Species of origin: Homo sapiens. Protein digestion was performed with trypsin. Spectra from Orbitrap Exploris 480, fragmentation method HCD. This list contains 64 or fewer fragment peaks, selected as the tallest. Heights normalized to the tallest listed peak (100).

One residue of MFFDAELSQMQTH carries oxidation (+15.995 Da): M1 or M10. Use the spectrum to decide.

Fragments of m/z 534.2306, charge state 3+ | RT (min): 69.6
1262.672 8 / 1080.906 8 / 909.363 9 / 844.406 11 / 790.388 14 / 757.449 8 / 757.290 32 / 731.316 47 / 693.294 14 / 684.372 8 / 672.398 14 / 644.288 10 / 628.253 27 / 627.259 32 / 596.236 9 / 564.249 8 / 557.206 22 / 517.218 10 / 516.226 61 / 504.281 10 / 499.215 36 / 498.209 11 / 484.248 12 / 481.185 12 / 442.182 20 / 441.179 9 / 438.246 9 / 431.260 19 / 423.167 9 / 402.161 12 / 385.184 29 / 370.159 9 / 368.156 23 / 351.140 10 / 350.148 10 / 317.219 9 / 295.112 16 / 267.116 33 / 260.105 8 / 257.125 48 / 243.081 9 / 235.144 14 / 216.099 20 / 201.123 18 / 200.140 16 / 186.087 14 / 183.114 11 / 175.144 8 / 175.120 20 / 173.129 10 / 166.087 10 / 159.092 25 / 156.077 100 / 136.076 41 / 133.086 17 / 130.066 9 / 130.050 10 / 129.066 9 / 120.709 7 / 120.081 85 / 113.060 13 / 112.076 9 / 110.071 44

M1 accounts for y4 at 516.226, y6 at 731.316 and b6 at 757.290, which M10 cannot do. M[Oxidation]FFDAELSQMQTH, with M1 as the site.

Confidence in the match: 0.99
Assigned peaks: H immonium 110.071, F immonium 120.081, y2++ 129.066, y1 156.077, int(LS-CO) 173.129, int(LS-H2O) 183.114, int(LS) 201.123, int(SQ) 216.099, y2 257.125, int(QM) 260.105, a2 267.116, b2 295.112, y3-NH3 368.156, y3 385.184, b3 442.182, y4-H2O 498.209, y4 516.226, b4 557.206, b5-CH4SO 564.249, y5-NH3 627.259, b5 628.253, y5 644.288, b6-CH4SO 693.294, y6 731.316, b6 757.290, y7 844.406